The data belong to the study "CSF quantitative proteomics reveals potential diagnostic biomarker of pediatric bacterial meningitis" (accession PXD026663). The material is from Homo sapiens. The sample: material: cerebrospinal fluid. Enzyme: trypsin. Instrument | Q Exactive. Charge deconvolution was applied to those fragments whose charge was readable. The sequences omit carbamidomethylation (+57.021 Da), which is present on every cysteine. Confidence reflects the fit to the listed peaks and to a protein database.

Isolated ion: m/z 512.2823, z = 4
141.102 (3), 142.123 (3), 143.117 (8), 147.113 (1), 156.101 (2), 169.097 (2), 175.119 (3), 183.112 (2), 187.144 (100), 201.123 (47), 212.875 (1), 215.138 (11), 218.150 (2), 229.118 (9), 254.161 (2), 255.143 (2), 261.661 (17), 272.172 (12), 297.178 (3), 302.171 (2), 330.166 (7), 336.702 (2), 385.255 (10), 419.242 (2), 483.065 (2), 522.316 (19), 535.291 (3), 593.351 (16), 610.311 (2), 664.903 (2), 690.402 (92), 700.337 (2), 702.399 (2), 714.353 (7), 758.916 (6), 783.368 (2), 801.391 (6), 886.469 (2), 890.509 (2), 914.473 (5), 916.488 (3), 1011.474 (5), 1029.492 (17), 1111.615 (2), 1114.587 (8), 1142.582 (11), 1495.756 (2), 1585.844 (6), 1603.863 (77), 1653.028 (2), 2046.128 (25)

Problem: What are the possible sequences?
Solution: TLDISNNRLESLPAHLPR
Confidence: 99%

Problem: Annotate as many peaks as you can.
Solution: 175.119 y(1) +R; 272.172 y(2) +P; 385.255 y(3) +L; 522.316 y(4) +H; 261.661 y(4)++; 593.351 y(5) +A; 297.178 y(5)++; 690.402 y(6) +P; 890.509 y(8) +SL; 758.916 y(13)++; 1603.863 y(14) +S; 535.291 y(14)+++; 916.488 y(16)++ +DI; 215.138 b(2) +TL; 330.166 b(3) +D; 914.473 b(8); 254.161 y(2)-H2O; 255.143 y(2)-NH3; 1585.844 y(14)-H2O; 187.144 a(2); 302.171 a(3); 886.469 a(8); 141.102 int(PA-CO); 169.097 int(PA); 183.112 int(IS-H2O); 201.123 int(IS); 229.118 int(LD); 419.242 int(LPAH)

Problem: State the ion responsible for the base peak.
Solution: It is a(2) at m/z 187.144: the first 2 residues (TL), charge 1+, minus CO.

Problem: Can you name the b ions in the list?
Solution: b2, b3 and b8.

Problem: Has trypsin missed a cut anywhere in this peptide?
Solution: Cleavage did not occur after R8; the total is 1.